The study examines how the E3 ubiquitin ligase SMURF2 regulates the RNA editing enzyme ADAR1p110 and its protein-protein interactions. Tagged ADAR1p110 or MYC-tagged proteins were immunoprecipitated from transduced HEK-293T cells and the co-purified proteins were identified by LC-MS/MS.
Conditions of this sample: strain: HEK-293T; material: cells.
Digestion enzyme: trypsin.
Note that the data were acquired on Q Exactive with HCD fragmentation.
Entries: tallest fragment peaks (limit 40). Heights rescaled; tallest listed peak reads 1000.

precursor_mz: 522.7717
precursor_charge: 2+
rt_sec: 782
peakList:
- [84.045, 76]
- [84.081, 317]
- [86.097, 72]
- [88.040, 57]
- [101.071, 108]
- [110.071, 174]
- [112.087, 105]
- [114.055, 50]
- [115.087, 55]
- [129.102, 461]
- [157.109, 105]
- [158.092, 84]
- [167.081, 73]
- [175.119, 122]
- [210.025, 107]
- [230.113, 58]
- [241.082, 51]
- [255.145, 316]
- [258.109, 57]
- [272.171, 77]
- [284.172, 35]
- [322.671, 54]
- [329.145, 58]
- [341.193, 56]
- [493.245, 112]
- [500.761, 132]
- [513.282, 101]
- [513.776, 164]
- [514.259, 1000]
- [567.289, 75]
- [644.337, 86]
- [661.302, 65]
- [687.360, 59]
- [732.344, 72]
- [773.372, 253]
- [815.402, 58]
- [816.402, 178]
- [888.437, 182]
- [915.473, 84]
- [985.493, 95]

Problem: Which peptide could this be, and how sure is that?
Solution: RGVAC(cam)TQPR (firm)

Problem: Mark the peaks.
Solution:
precursor-NH3^2 514.259
y2-NH3 255.145
b7 773.372
y8 888.437
y1 175.119
imm Q 101.071
imm R-NH3 112.087
y1-H2O 157.109
y1-NH3 158.092
y2 272.171
imm Q-NH3 84.045
y6 732.344
y5 661.302
int(TQ) 230.113

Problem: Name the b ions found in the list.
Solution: b7.

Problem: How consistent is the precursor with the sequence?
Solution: Taking 522.7720 as the calculated m/z, the error equals -0.6 ppm.